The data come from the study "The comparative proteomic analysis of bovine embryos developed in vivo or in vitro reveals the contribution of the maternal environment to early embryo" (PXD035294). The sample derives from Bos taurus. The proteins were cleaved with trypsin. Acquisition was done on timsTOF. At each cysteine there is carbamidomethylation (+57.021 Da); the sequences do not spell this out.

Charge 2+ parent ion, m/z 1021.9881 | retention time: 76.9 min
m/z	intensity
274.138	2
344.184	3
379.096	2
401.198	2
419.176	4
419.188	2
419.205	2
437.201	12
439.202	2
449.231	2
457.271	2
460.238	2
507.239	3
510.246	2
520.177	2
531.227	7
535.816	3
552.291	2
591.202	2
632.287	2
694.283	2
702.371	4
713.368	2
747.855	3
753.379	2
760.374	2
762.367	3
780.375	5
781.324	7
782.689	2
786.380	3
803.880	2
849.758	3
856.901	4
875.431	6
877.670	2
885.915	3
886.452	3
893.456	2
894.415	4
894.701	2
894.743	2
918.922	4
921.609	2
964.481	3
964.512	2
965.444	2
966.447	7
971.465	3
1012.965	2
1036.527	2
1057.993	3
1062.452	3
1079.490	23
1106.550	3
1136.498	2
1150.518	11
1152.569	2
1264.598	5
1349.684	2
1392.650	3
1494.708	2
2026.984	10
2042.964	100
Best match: TATYITELANALSYCHSK, almost certain
Chemical formula: C89H139N23O30S
Theoretical neutral mass: 2041.9779 Da
Bonds covered: 12 of 17
Protein match: Aurora kinase A (AURKA, Q2TA06)
Protein positions: 233-250
Organism: Bos taurus
Measured neutral mass: 2041.962 Da
Annotated peaks: precursor at 2042.964 | y9 at 1079.490 | b4 at 437.201 | y10 at 1150.518 | y4 at 531.227 | y6 at 781.324 | b7 at 780.375 | y7 at 894.415 | internal-YITE at 507.239 | b7-H2O at 762.367 | y12 at 1392.650 | y17++ at 971.465 | b9 at 964.481 | y9-NH3 at 1062.452 | b13 at 1349.684 | b3 at 274.138 | b4-H2O at 419.188 | b8 at 893.456 | y8 at 965.444